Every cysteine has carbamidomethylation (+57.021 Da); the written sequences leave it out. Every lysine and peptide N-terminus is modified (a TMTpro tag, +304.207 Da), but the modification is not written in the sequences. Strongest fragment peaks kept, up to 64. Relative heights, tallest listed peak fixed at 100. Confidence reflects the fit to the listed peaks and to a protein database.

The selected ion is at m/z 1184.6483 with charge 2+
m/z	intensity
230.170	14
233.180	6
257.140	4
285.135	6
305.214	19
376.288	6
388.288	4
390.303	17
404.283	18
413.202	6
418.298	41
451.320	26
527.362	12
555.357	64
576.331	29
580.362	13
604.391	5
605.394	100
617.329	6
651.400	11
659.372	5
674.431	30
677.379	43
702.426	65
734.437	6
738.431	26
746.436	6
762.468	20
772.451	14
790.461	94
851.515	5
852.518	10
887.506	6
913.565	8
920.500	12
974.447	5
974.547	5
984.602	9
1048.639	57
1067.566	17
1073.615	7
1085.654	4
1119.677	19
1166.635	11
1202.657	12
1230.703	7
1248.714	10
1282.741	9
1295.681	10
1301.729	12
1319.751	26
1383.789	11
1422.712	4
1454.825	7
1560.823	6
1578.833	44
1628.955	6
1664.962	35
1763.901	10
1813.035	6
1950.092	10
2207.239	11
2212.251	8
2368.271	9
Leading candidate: VGDTIPSVEVFEGEPGK
Confidence in the match: confident
Modifications: only the fixed ones
Formula: C94[13C]14H172N20[15N]4O34
Theoretical neutral mass: 2367.2819 Da
Mass error: +0.1 ppm
Intensity explained: 46%
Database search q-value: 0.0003
Protein: Peroxiredoxin-5, mitochondrial (Prdx5, Q9R063)
Organism: Rattus norvegicus
Order not shown by the fragments: G2-D3, P6-S7, E12-G13, P15-G16
Identified fragments: 451.320 -> y1; 605.394 -> y3; 734.437 -> y4; 920.500 -> y6; 1067.566 -> y7; 1166.635 -> y8; 1295.681 -> y9; 1578.833 -> y12; 404.283 -> b1; 576.331 -> b3; 677.379 -> b4; 790.461 -> b5; 974.547 -> b7; 1073.615 -> b8; 1202.657 -> b9; 1301.729 -> b10; 1763.901 -> b14; 1560.823 -> y12-H2O; 659.372 -> b4-H2O; 772.451 -> b5-H2O; 376.288 -> a1; 762.468 -> a5; 413.202 -> int PSVE; 305.214 -> whole tag

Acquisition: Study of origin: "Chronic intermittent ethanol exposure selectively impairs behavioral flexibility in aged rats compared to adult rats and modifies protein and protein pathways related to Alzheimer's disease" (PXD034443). The sample material stems from Rattus norvegicus. Recorded for this sample: material: hippocampus; time: young adult (8 weeks old at start); tmt mix: ethanol gavage and water gavage rats; fraction: 20. Proteins were digested with trypsin. Recorded on Q Exactive HF.